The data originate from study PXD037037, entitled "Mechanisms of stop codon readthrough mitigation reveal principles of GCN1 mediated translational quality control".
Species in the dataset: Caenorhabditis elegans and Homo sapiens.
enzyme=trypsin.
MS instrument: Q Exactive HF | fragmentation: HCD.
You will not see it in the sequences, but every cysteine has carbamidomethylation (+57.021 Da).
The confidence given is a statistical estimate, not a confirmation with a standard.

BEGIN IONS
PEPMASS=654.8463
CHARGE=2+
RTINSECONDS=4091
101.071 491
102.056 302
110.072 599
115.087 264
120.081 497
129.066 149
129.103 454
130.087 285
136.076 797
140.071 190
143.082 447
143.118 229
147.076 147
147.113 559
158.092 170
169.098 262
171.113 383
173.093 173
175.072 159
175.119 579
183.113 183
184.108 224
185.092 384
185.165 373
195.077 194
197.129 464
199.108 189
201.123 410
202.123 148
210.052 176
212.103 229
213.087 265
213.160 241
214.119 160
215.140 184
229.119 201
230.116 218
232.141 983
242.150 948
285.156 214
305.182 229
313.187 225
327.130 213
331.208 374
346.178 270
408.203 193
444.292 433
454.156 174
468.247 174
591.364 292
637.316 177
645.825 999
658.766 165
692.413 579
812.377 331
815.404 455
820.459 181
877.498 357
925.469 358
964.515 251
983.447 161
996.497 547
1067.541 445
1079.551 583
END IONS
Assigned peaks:
242.150	b3
136.076	imm Y
147.113	y1
996.497	y9
129.103	y1-H2O
143.082	b2
1067.541	y10
925.469	y8
812.377	y7
102.056	imm E
130.087	y1-NH3
115.087	a2
305.182	y3
313.187	b4
468.247	y4
Top hit: AAVAALENTYGTK
ID confidence: near certain
Molecular formula: C57H93N15O20 | Bonds covered: 8 of 12 | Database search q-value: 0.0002 | Order not fixed by the main ion series: E7-T9, G11-T12
Probably co-isolated: QTDSGQTFLVGR (2+), giving y1 175.119, b2 230.116, y2 232.141, y3 331.208, y4 444.292, y5 591.364, y6 692.413, y10 1079.551